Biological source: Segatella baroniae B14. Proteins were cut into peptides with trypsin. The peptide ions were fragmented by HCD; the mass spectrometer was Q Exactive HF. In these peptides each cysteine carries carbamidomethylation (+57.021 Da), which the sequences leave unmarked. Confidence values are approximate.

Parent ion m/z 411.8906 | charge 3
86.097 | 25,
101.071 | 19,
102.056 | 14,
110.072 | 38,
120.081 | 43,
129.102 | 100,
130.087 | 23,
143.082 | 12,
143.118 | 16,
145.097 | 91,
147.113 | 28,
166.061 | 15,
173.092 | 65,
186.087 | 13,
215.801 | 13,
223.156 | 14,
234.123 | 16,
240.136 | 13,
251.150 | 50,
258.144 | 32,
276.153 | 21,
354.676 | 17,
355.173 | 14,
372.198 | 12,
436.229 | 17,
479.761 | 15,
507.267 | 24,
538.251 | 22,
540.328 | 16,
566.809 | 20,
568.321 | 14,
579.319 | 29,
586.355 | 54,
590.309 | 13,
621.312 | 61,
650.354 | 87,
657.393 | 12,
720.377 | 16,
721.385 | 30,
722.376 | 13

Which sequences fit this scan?
TNRPVKFDEK
Certainty: secure
Other candidates: none

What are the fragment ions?
147.113 y1; 276.153 y2; 538.251 y4; 566.809 y9++; 372.198 b3; 568.321 b5; 479.761 b8++; 129.102 y1-H2O; 130.087 y1-NH3; 258.144 y2-H2O; 355.173 b3-NH3; 540.328 a5; 102.056 Imm-E; 120.081 Imm-F